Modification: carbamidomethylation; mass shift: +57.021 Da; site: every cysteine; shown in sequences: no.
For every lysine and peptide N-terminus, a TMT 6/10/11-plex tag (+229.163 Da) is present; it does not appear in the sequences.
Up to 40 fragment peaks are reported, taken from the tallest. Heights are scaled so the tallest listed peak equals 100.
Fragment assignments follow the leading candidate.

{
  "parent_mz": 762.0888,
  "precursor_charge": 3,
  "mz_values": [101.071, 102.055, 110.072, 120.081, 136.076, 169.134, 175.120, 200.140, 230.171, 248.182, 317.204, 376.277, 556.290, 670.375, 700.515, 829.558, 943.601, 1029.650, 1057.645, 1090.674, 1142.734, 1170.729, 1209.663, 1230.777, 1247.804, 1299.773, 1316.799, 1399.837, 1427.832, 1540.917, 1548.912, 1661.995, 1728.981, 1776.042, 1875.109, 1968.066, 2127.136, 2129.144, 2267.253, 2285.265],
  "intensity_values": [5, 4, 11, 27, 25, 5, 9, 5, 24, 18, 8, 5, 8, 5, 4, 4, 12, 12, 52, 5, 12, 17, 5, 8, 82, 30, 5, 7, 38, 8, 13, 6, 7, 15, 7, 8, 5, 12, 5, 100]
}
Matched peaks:
- 175.12: y1
- 556.29: y4
- 1968.07: y15
- 317.20: b1
- 670.38: b4
- 1728.98: b12
- 101.07: Q immonium
- 120.08: F immonium
- 136.08: Y immonium
- 230.17: intact tag
Call: SPQQVMGSLVKDYFAR
P(correct): 90%
Elemental formula: C97[13C]8H168N24[15N]2O28S; Calculated mass: 2283.2451 Da; Matched intensity: 20%; Cleavages seen: 4 of 15; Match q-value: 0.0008; Precursor neutral mass: 2283.245 Da

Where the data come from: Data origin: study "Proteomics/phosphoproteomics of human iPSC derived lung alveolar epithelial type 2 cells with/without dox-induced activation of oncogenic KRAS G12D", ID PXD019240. Sample: Homo sapiens. Recorded for this sample: strain: iPSC line with NKX2-1 GFP and SFTPC tdTomato reporters; material: iPSC-derived alveolar epithelial type 2 cells; genotype: doxycycline-inducible KRAS G12D in AAVS1; extract: whole proteome; tmt mix: doxycycline vs vehicle. The digesting enzyme was trypsin. The mass spectrometer used for acquisition was Q Exactive HF-X. Charge deconvolution was applied to those fragments whose charge was readable.